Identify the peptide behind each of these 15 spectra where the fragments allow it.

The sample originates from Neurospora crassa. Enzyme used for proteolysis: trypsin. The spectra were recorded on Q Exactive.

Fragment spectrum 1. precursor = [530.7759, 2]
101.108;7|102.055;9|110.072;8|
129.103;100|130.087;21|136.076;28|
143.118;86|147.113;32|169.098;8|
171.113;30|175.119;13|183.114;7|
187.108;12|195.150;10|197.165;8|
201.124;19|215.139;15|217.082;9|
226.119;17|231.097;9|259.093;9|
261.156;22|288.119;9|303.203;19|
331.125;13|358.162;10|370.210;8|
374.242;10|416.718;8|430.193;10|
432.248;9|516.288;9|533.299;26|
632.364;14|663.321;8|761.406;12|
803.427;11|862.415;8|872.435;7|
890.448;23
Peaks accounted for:
ion	m/z
y1-H2O	129.103
a2	143.118
y1	147.113
b2	171.113
y5	533.299
y8	890.448
y1-NH3	130.087
y3	303.203
internal-VT	201.124
y6	632.364
y7	761.406
internal-VEE	358.162
imm(E)	102.055
y4	432.248
internal-TE	231.097
internal-EE	259.093
internal-TEG	288.119
y8-H2O	872.435
internal-VT-H2O	183.114
imm(K)	101.108
Likeliest peptide: AVEEVTEGVK
Conf.: 0.90
Other contenders: none close
Mods: none | Precursor error: -7.1 ppm | Explained intensity: 66%

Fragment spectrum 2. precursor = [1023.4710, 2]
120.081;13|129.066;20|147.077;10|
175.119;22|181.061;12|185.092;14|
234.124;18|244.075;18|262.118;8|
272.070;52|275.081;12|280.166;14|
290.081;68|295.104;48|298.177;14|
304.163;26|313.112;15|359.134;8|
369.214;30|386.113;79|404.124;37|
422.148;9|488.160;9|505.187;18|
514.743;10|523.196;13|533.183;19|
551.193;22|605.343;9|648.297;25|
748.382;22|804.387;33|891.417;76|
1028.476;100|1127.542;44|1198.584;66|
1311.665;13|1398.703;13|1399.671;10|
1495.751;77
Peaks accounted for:
ion	m/z
y9	1028.476
b3-H2O	386.113
y14	1495.751
y8	891.417
b2	290.081
y11	1198.584
b2-H2O	272.070
y10	1127.542
b3	404.124
y7	804.387
internal-PSIA	369.214
y2	304.163
y5	648.297
y1	175.119
b4	551.193
y14²⁺	748.382
b4-H2O	533.183
internal-NF-CO	234.124
internal-PS	185.092
internal-PSI	298.177
internal-PSI-H2O	280.166
y13	1398.703
imm(F)	120.081
y12	1311.665
a4	523.196
internal-C[Carbamidomethyl]N	275.081
y9²⁺	514.743
internal-PSIAVH	605.343
internal-C[Carbamidomethyl]NF	422.148
internal-NF	262.118
Likeliest peptide: EC[Carbamidomethyl]NFPSIAVHSGVSQEER
Conf.: 0.99
Other contenders: none close
Mods: carbamidomethylation on C2 | Precursor error: +0.1 ppm | Explained intensity: 85%

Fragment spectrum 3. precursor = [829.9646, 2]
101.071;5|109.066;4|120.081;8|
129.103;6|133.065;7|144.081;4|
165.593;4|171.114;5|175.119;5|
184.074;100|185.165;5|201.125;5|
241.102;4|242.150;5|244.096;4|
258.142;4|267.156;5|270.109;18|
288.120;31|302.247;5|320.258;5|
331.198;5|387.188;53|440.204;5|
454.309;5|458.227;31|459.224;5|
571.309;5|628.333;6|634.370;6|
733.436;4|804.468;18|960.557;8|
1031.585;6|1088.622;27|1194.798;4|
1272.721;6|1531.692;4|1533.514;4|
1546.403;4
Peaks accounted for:
ion	m/z
b4	387.188
b5	458.227
b3	288.120
y12	1088.622
b3-H2O	270.109
y8	804.468
imm(F)	120.081
y10	960.557
y6	634.370
b7	628.333
y14	1272.721
y11	1031.585
y1	175.119
b6	571.309
internal-AV	171.114
internal-AVA	242.150
y7	733.436
Likeliest peptide: [Acetyl]-SSAVAIGAGVAVAAFLGR
Conf.: 0.99
Other contenders: none close
Mods: acetylation on the N-terminus | Precursor error: -0.3 ppm | Explained intensity: 55%

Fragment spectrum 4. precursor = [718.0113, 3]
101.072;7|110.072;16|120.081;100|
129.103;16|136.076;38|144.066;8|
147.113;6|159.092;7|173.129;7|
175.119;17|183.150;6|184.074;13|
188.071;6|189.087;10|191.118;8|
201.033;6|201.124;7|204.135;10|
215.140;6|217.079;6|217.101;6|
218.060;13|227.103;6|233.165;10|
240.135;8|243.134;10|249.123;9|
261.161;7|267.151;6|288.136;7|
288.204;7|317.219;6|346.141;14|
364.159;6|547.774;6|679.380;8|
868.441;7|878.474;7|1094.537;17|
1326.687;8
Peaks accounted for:
ion	m/z
imm(F)	120.081
imm(Y)	136.076
y9	1094.537
y1-H2O	129.103
b3-H2O	346.141
internal-LE	243.134
a2	189.087
internal-FL-CO	233.165
internal-TF	249.123
y7	868.441
internal-FL	261.161
internal-PE	227.103
internal-LE-CO	215.140
b2	217.079
y9²⁺	547.774
y1	147.113
Likeliest peptide: DTFLEFFSAPEYSDLKDK
Conf.: 0.60
Other contenders: something unlisted (0.40)

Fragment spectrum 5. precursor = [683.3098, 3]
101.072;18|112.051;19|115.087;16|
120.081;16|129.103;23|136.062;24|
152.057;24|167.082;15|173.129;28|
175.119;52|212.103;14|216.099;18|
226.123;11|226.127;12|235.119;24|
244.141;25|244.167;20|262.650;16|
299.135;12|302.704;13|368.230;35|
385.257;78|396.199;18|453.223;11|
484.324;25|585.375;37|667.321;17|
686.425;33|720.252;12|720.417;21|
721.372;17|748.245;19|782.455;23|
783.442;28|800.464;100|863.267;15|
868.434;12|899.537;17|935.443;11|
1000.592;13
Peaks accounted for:
ion	m/z
y7	800.464
y3	385.257
y1	175.119
y5	585.375
y3-NH3	368.230
y6	686.425
y7-NH3	783.442
y4	484.324
y7-H2O	782.455
b6	748.245
imm(Q)	101.072
internal-NT	216.099
y8	899.537
b7	863.267
y9	1000.592
b2-H3PO4	226.127
a6	720.252
Likeliest peptide: RS[Phospho]S[Phospho]TGVDGQTVNTTVPIR
Conf.: 0.40
Other contenders: RSS[Phospho]T[Phospho]GVDGQTVNTTVPIR (0.40); RS[Phospho]ST[Phospho]GVDGQTVNTTVPIR (0.20)

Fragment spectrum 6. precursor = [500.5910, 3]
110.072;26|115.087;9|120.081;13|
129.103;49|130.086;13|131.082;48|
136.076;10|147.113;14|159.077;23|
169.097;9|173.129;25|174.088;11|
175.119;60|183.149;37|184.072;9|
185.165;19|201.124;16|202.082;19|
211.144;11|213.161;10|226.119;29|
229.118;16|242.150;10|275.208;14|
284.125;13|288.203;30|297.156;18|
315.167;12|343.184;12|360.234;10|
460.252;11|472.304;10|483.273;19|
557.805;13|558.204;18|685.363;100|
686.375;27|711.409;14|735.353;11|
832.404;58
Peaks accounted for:
ion	m/z
y7	832.404
y1-H2O	129.103
a2	131.082
b2	159.077
internal-PSEED	558.204
y1	147.113
y2	275.208
internal-DAP	284.125
y1-NH3	130.086
y6	735.353
Likeliest peptide: SALDAPIPSEEDKK
Conf.: 0.90
Other contenders: none close
Mods: none | Precursor error: -0.2 ppm | Explained intensity: 30%

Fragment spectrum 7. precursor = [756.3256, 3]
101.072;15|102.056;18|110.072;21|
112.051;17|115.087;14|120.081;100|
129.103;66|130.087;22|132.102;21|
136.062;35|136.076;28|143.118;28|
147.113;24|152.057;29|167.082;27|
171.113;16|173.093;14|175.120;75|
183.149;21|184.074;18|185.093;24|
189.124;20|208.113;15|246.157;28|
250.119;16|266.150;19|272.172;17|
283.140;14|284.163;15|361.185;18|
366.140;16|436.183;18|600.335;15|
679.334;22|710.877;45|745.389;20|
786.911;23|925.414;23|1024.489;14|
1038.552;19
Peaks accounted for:
ion	m/z
imm(F)	120.081
y1	175.120
y12²⁺	710.877
imm(H)	110.072
y13-H3PO4²⁺	745.389
y9	1038.552
imm(E)	102.056
a1	101.072
Likeliest peptide: QGES[Phospho]PTS[Phospho]PERPPFLASNHR
Conf.: 0.55
Other contenders: something unlisted (0.45)

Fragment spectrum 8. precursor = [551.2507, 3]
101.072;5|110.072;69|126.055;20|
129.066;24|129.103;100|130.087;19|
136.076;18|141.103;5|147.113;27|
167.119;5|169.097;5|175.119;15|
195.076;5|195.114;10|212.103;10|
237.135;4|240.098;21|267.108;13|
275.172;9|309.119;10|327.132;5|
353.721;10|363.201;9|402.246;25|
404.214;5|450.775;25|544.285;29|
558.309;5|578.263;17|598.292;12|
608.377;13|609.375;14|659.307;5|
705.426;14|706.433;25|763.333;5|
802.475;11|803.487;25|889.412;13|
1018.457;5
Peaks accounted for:
ion	m/z
y1-H2O	129.103
imm(H)	110.072
y1	147.113
b2	240.098
y1-NH3	130.087
imm(Y)	136.076
y10²⁺	578.263
y8	889.412
y6	598.292
b3-H2O	309.119
a2	212.103
y3	275.172
y9	1018.457
b7	763.333
b3	327.132
y4	404.214
imm(Q)	101.072
Likeliest peptide: [Gln->pyro-Glu]-QQSAVHEYQGHEGAK
Conf.: 0.99
Other contenders: none close
Mods: cyclisation to pyroglutamate on the N-terminus | Precursor error: -5.1 ppm | Explained intensity: 53%

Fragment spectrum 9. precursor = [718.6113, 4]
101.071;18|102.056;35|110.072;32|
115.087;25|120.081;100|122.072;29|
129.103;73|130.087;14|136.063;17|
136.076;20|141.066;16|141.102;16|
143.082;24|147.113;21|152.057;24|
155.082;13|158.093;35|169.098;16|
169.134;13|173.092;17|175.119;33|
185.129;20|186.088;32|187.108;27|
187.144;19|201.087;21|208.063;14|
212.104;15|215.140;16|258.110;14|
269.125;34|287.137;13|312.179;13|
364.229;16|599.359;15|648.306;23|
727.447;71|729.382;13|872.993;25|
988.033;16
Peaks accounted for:
ion	m/z
y1-H2O	129.103
y6	727.447
imm(E)	102.056
a2	158.093
b3-H2O	269.125
b2	186.088
y16-H3PO4²⁺	872.993
y1	147.113
imm(Q)	101.071
y18-H3PO4²⁺	988.033
y6²⁺	364.229
y1-NH3	130.087
b3	287.137
Likeliest peptide: NATLAAEQTEGLERPPS[Phospho]AIDPEVVRK
Conf.: 0.55
Other contenders: something unlisted (0.45)

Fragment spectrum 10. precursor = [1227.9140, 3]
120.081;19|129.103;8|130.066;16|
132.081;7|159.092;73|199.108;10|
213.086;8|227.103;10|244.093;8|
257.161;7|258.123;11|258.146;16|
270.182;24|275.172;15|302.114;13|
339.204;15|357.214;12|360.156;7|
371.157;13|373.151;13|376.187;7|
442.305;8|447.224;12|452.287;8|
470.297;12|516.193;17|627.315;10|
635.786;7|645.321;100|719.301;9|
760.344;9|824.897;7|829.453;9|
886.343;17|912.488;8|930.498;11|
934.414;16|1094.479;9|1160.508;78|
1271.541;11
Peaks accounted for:
ion	m/z
y6	645.321
y11	1160.508
imm(W)	159.092
b3	270.182
imm(F)	120.081
internal-PESSD	516.193
y2-NH3	258.146
y9	934.414
internal-LQP	339.204
y2	275.172
internal-DPTG	371.157
internal-DWA	373.151
internal-DW	302.114
y4	447.224
internal-GVLS	357.214
b5	470.297
y12-NH3	1271.541
b9	930.498
internal-WA	258.123
internal-TP	199.108
y6-H2O	627.315
internal-PE	227.103
internal-PNYTNE	719.301
b8	829.453
y7	760.344
b9-H2O	912.488
y1-H2O	129.103
internal-PD	213.086
internal-NE	244.093
a5	442.305
b5-H2O	452.287
y12-H2O²⁺	635.786
internal-PDF	360.156
y2-H2O	257.161
internal-FLD	376.187
Likeliest peptide: LGVLSPDFTPNYTNEFLDWALQPESSDPTGDQK
Conf.: 0.85
Other contenders: something unlisted (0.15)
Mods: none | Precursor error: +1.2 ppm | Explained intensity: 92%

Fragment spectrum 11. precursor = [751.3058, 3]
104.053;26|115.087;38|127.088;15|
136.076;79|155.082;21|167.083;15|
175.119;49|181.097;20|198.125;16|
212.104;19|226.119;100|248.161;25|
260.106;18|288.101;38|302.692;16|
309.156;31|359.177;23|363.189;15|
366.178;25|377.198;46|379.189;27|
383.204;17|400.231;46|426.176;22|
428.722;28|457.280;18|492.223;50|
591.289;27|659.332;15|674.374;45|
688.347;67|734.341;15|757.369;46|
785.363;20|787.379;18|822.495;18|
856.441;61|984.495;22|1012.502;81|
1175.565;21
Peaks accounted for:
ion	m/z
imm(Y)	136.076
y6	688.347
y8-H3PO4	856.441
y4	492.223
y1	175.119
y7-H3PO4	757.369
y3	377.198
y8-H3PO4²⁺	428.722
y5	591.289
y7-H3PO4²⁺	379.189
imm(M)	104.053
y10-H3PO4	984.495
Likeliest peptide: GSSSNMYQGGGGSGAVS[Phospho]PVDMAR
Conf.: 0.90
Other contenders: none close
Mods: phosphorylation on S17 | Precursor error: -3.5 ppm | Explained intensity: 41%

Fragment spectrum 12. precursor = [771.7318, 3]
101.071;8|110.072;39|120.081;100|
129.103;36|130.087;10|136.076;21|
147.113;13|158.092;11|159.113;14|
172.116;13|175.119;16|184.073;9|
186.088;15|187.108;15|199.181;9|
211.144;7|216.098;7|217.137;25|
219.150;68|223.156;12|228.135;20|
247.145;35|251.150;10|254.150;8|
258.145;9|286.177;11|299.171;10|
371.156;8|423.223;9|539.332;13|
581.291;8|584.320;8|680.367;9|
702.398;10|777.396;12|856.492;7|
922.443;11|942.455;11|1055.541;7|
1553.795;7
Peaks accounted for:
ion	m/z
imm(F)	120.081
a2	219.150
y1-H2O	129.103
b2	247.145
internal-IN	228.135
internal-NA	186.088
internal-VS	187.108
internal-VS-CO	159.113
y1	147.113
y14²⁺	777.396
y8	942.455
internal-NA-CO	158.092
y1-NH3	130.087
internal-INA	299.171
y2-H2O	258.145
y3	423.223
y6	680.367
imm(Q)	101.071
y5	581.291
internal-PASD	371.156
internal-SQ	216.098
y9	1055.541
y14	1553.795
Likeliest peptide: FVINASQPASDKIFDVSAFEK
Conf.: 0.90
Other contenders: none close
Mods: none | Precursor error: +2.0 ppm | Explained intensity: 66%

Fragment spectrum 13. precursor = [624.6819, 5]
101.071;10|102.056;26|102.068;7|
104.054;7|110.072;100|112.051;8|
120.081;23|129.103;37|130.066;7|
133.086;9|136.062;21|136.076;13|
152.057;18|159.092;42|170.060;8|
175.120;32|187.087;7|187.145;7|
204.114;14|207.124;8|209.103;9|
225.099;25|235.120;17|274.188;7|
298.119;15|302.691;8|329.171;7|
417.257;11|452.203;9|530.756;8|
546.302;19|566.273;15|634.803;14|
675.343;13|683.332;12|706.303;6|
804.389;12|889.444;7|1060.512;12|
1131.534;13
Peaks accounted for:
ion	m/z
imm(H)	110.072
imm(W)	159.092
y1	175.120
imm(E)	102.056
internal-HS	225.099
y4	546.302
internal-PH	235.120
y10²⁺	566.273
b2-NH3	298.119
y11²⁺	634.803
y5	675.343
y10	1131.534
y6	804.389
y9	1060.512
y12²⁺	683.332
y3	417.257
imm(Q)	101.071
b3	452.203
internal-HA	209.103
y9²⁺	530.756
internal-PH-CO	207.124
y5-H2O²⁺	329.171
imm(M)	104.054
y16²⁺	889.444
b19³⁺	706.303
Likeliest peptide: WQHSPDGMVHS[Phospho]PTLTPHAGAQEEENKR
Conf.: 0.45
Other contenders: WQHS[Phospho]PDGMVHSPTLTPHAGAQEEENKR (0.40); something unlisted (0.15)

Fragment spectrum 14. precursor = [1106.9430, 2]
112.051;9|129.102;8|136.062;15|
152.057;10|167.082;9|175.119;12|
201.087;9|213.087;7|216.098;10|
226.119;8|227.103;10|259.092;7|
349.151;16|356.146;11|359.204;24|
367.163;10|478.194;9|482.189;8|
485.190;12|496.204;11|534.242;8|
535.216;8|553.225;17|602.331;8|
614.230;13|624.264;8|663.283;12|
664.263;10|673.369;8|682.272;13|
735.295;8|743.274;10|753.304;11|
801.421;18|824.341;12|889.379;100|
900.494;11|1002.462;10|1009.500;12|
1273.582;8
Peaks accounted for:
ion	m/z
y3	359.204
y9	801.421
y1	175.119
y10	900.494
b2	216.098
y7	673.369
y6	602.331
Likeliest peptide: SQADS[Phospho]EAS[Phospho]YDVVGAASGVPSR
Conf.: 0.35
Other contenders: SQADSEAS[Phospho]Y[Phospho]DVVGAASGVPSR (0.30); S[Phospho]QADSEAS[Phospho]YDVVGAASGVPSR (0.10); SQADS[Phospho]EASY[Phospho]DVVGAASGVPSR (0.05); something unlisted (0.20)

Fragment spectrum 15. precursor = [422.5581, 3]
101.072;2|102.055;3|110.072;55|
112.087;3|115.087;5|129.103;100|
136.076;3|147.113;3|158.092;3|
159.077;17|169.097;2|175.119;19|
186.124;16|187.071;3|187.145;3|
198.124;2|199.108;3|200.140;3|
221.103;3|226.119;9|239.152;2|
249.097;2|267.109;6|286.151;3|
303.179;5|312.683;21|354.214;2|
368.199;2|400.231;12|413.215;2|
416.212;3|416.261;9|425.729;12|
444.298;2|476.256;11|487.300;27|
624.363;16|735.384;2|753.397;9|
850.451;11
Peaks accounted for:
ion	m/z
imm(H)	110.072
y4	487.300
y5²⁺	312.683
y1	175.119
a2	159.077
y5	624.363
y7²⁺	425.729
y8²⁺	476.256
y7	850.451
y6	753.397
y3	416.261
internal-EH	267.109
y2	303.179
internal-AK	200.140
b4	416.212
imm(E)	102.055
b2	187.071
internal-TP	199.108
y2-NH3	286.151
y1-NH3	158.092
imm(R-NH3)	112.087
imm(Q)	101.072
y6-H2O²⁺	368.199
y6-H2O	735.384
internal-EH-H2O	249.097
Likeliest peptide: DAKTPEHALQR
Conf.: 0.99
Other contenders: none close
Mods: none | Precursor error: +0.1 ppm | Explained intensity: 60%